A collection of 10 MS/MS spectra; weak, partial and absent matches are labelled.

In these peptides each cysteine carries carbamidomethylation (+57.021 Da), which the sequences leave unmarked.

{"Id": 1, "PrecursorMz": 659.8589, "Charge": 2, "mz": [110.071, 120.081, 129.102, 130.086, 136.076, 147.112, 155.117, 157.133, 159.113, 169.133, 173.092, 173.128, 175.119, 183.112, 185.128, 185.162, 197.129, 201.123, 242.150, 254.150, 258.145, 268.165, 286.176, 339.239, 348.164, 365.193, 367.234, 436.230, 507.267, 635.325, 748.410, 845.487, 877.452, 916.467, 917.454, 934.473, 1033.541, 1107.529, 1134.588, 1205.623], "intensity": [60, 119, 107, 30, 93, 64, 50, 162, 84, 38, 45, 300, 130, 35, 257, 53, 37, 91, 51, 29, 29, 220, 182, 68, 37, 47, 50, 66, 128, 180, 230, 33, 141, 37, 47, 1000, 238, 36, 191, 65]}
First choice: LATVGELQAAW(+3.99)R
Certainty: probable, 90%
Other contenders: none
Molecular formula: C58H95N17O18 | Theoretical neutral mass: 1317.7041 Da | Source protein: Versican core protein (VCAN, P13611) | Protein's organism: Homo sapiens | Precursor neutral mass: 1317.703 Da | Residues whose order the peaks leave open: none
What each peak is:
- 157.133: a2
- 173.092: int AT
- 173.128: int TV-CO
- 175.119: y1
- 183.112: int TV-H2O
- 185.128: b2
- 201.123: int TV
- 242.150: int LQ
- 258.145: int TVG
- 268.165: b3-H2O
- 286.176: b3
- 348.164: y2-NH3
- 365.193: y2
- 367.234: b4-H2O
- 436.230: y3
- 507.267: y4
- 635.325: y5
- 748.410: y6
- 877.452: y7
- 916.467: y8-H2O
- 917.454: y8-NH3
- 934.473: y8
- 1033.541: y9
- 1134.588: y10
- 1205.623: y11

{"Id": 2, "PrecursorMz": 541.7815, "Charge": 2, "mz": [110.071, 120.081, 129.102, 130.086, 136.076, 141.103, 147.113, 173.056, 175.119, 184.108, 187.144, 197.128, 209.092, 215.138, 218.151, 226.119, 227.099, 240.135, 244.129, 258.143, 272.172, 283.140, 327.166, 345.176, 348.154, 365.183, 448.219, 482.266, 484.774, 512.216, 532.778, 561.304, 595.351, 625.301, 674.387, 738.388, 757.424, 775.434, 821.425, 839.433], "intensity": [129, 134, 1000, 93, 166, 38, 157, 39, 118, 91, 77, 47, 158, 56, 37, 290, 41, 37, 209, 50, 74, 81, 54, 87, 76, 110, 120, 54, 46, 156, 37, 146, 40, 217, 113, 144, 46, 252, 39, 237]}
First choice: DKTIIM(+15.99)W(+31.99)K
Certainty: probable, 90%
Other contenders: none
Molecular formula: C48H79N11O15S | Theoretical neutral mass: 1081.5478 Da | Source protein: Small ribosomal subunit protein RACK1 (RACK1, P63244) | Protein's organism: Homo sapiens | Precursor neutral mass: 1081.548 Da | Residues whose order the peaks leave open: D1-K2
What each peak is:
- 129.102: y1-H2O
- 130.086: y1-NH3
- 147.113: y1
- 226.119: b2-H2O
- 227.099: b2-NH3
- 244.129: b2
- 327.166: b3-H2O
- 345.176: b3
- 348.154: y2-NH3
- 365.183: y2
- 448.219: y3-CH4SO
- 512.216: y3
- 532.778: precursor-H2O 2+
- 561.304: y4-CH4SO
- 625.301: y4
- 674.387: y5-CH4SO
- 738.388: y5
- 775.434: y6-CH4SO
- 821.425: y6-H2O
- 839.433: y6

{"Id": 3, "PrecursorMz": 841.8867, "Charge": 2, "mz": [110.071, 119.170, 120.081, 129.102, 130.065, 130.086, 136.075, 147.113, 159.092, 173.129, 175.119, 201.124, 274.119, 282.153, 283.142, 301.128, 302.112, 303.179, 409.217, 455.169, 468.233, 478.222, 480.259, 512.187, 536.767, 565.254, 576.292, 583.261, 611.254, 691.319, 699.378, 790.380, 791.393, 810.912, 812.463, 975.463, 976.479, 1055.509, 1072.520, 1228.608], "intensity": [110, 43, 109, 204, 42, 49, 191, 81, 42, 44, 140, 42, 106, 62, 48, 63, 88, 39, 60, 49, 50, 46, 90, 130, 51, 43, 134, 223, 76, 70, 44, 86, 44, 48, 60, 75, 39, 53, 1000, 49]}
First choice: DWH(+15.99)GVPGQVDAAMAGR
Certainty: uncertain, 40%
Other contenders: DW(+15.99)HGVPGQVDAAMAGR (outside chance, 35%)
These differ only in where the modification sits.
Precursor neutral mass: 1681.759 Da
What each peak is (first sequence):
- 110.071: immonium H
- 159.092: immonium W
- 175.119: y1
- 274.119: a2
- 283.142: int PGQ
- 302.112: b2
- 303.179: y3
- 455.169: b3
- 512.187: b4
- 536.767: y11 2+
- 576.292: y6
- 583.261: a5
- 611.254: b5
- 691.319: y7
- 790.380: y8
- 975.463: y10
- 1055.509: y11-NH3
- 1072.520: y11
- 1228.608: y13

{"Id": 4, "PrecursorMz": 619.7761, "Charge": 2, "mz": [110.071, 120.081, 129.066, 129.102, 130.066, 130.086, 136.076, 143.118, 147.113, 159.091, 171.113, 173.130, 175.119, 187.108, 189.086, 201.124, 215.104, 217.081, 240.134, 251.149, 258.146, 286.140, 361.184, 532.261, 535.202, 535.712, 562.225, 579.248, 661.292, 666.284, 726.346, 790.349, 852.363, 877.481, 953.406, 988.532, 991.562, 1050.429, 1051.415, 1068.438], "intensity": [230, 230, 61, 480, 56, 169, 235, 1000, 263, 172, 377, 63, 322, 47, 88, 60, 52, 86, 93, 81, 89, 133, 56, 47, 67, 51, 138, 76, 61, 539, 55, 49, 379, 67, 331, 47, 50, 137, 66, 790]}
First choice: AVDTWSW(+31.99)GER
Certainty: probable, 90%
Other contenders: none
Molecular formula: C54H75N15O19 | Theoretical neutral mass: 1237.5364 Da | Source protein: Galectin-3-binding protein (LGALS3BP, Q08380) | Protein's organism: Homo sapiens | Precursor neutral mass: 1237.538 Da | Residues whose order the peaks leave open: A1-V2, G8-E9
What each peak is:
- 143.118: a2
- 159.091: immonium W
- 171.113: b2
- 175.119: y1
- 187.108: int VD-CO
- 189.086: int DT-CO
- 215.104: int VD
- 217.081: int DT
- 258.146: a3
- 286.140: b3
- 361.184: y3
- 562.225: y4-NH3
- 579.248: y4
- 666.284: y5
- 852.363: y6
- 953.406: y7
- 1050.429: y8-H2O
- 1051.415: y8-NH3
- 1068.438: y8

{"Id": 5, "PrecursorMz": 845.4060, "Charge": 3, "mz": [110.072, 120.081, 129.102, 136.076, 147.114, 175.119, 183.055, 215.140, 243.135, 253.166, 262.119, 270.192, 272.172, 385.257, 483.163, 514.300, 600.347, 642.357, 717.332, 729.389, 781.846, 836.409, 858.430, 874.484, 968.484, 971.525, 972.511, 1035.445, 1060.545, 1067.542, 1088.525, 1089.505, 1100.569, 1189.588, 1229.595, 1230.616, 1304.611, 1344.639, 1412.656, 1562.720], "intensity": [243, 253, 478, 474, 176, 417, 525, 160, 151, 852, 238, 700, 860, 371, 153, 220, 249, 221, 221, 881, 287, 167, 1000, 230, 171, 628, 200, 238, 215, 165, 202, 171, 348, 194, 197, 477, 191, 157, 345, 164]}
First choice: LRPPPPSEGEEDEELESQELPR as its M+1 isotope
Certainty: secure, 99%
Other contenders: none
Molecular formula: C107H169N29O42 | Theoretical neutral mass: 2532.1980 Da | Source protein: A disintegrin and metalloproteinase with thrombospondin motifs 19 (ADAMTS19, Q8TE59) | Protein's organism: Homo sapiens | Precursor neutral mass: 2533.196 Da (M+1 peak) | Residues whose order the peaks leave open: L1-R2, P5-E8, G9-E10
What each peak is:
- 175.119: y1
- 215.140: int EL-CO
- 243.135: int EL
- 253.166: b2-NH3
- 270.192: b2
- 272.172: y2
- 385.257: y3
- 514.300: y4
- 642.357: y5
- 717.332: b13 2+
- 729.389: y6
- 781.846: b14 2+
- 858.430: y7
- 874.484: b8
- 971.525: y8
- 1035.445: y18 2+
- 1060.545: b10
- 1100.569: y9
- 1189.588: b11
- 1229.595: y10
- 1304.611: b12
- 1344.639: y11
- 1562.720: b14

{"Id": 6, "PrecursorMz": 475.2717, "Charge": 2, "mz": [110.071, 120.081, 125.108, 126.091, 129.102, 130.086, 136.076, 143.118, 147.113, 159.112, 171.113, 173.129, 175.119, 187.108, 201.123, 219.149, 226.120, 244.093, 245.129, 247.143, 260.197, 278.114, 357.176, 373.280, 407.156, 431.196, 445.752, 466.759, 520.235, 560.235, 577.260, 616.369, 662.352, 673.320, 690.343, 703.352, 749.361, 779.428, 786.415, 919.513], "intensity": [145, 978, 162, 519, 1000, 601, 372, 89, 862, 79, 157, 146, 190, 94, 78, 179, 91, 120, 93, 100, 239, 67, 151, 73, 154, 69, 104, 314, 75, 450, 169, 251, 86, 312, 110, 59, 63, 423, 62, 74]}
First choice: (+42.01)-KYNELLK
Certainty: probable, 90%
Other contenders: none
Molecular formula: C44H72N10O13 | Theoretical neutral mass: 948.5280 Da | Source protein: Clusterin (CLU, P10909) | Protein's organism: Homo sapiens | Precursor neutral mass: 948.529 Da | Residues whose order the peaks leave open: N3-E4
What each peak is:
- 129.102: y1-H2O
- 130.086: y1-NH3
- 136.076: immonium Y
- 143.118: a1
- 147.113: y1
- 171.113: b1
- 244.093: int NE
- 260.197: y2
- 278.114: int YN
- 357.176: int NEL
- 373.280: y3
- 407.156: int YNE
- 431.196: b3-NH3
- 466.759: precursor-NH3 2+
- 560.235: b4-NH3
- 577.260: b4
- 616.369: y5
- 662.352: a5
- 673.320: b5-NH3
- 690.343: b5
- 779.428: y6

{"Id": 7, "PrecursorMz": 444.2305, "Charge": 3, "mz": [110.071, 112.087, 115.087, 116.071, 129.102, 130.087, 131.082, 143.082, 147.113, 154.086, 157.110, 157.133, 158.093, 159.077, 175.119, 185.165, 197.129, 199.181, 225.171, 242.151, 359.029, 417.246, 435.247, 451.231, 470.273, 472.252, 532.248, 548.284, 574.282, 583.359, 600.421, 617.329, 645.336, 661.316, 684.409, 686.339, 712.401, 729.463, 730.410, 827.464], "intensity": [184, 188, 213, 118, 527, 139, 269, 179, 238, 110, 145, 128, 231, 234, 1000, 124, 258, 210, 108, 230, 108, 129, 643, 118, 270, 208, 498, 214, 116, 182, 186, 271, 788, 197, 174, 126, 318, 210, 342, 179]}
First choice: RVDTVDPPYP(+15.99)R
Certainty: favoured, 70%
Other contenders: none
Precursor neutral mass: 1329.670 Da
What each peak is:
- 112.087: immonium R-NH3
- 157.110: y1-H2O
- 158.093: y1-NH3
- 175.119: y1
- 451.231: y3
- 472.252: b4
- 548.284: y4
- 645.336: y5

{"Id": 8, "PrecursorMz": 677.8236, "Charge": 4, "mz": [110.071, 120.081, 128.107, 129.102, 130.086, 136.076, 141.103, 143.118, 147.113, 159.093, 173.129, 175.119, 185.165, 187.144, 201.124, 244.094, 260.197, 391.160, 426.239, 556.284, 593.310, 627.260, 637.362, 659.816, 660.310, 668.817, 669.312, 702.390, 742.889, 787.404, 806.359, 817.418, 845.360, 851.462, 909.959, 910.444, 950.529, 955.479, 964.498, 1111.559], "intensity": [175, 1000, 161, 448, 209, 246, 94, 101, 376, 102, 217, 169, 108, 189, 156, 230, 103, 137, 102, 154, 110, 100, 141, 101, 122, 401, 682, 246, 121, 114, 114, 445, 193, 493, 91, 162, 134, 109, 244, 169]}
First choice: (+42.01)-LVRPEVDVM(+15.99)CTAFHDNEETFLK
Certainty: outside chance, 30%
Other contenders: none
Precursor neutral mass: 2707.265 Da
What each peak is:
- 110.071: immonium H
- 120.081: immonium F
- 128.107: a1
- 129.102: y1-H2O
- 130.086: y1-NH3
- 147.113: y1
- 260.197: y2
- 426.239: b7 2+
- 637.362: b5
- 806.359: y13 2+
- 851.462: b7
- 950.529: b8

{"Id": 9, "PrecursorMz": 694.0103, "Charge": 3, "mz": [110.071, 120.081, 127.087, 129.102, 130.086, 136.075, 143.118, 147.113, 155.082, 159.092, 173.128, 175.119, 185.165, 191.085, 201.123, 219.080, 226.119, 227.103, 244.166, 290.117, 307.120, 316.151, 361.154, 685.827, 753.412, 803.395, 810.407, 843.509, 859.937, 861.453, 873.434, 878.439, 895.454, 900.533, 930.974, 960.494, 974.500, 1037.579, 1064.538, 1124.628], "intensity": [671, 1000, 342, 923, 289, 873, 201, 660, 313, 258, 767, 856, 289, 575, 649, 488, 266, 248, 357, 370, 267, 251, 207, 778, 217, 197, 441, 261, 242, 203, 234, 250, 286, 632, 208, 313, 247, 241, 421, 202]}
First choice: M(+15.99)AAAVTCSFSHGPTFPIIR as its M+1 isotope
Certainty: secure, 99%
Other contenders: none
Molecular formula: C92H143N25O26S2 | Theoretical neutral mass: 2078.0078 Da | Source protein: Neurotrypsin (PRSS12, P56730) | Protein's organism: Homo sapiens | Precursor neutral mass: 2079.009 Da (M+1 peak) | Residues whose order the peaks leave open: M1-A2, T6-F9, P13-I18
What each peak is:
- 110.071: immonium H
- 120.081: immonium F
- 155.082: b2-CH4SO
- 173.128: int VT-CO
- 175.119: y1
- 191.085: a2
- 201.123: int VT
- 219.080: b2
- 226.119: b3-CH4SO
- 290.117: b3
- 361.154: b4
- 810.407: y14 2+
- 843.509: y7
- 859.937: y15 2+
- 895.454: y16 2+
- 900.533: y8
- 930.974: y17 2+
- 1037.579: y9
- 1124.628: y10

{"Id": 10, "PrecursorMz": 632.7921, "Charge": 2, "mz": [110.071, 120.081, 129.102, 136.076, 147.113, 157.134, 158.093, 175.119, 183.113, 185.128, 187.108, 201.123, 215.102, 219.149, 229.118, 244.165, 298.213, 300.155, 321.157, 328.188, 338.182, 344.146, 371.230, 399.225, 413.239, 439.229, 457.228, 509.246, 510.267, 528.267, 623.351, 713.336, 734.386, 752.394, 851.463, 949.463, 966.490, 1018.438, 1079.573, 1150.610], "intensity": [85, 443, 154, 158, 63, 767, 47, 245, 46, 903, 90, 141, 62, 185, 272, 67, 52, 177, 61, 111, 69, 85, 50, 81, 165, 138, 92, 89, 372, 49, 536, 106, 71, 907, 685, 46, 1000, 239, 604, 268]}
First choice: VFSW(+31.99)GFGGYGR
Certainty: uncertain, 40%
Other contenders: none
Precursor neutral mass: 1263.570 Da
What each peak is:
- 120.081: immonium F
- 136.076: immonium Y
- 158.093: y1-NH3
- 175.119: y1
- 219.149: a2
- 509.246: y5
- 713.336: y7
- 1018.438: y9

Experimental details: Source organism: Homo sapiens. Cells grown 72 h, crosslinked with DTBP, lysed in RIPA, cell bodies washed off, adhesion complexes scraped, acetone-precipitated, in-gel trypsin digested; nanoLC-MS/MS (UltiMate 3000, Q Exactive HF, 60 min gradient), Mascot/Scaffold spectral counting. Sample conditions: material: integrin adhesion complexes from keratinocytes; time: 72 h culture; extract: DTBP-crosslinked integrin adhesion complex isolation, in-gel trypsin digestion. Digestion protease: trypsin. Recorded on Q Exactive HF.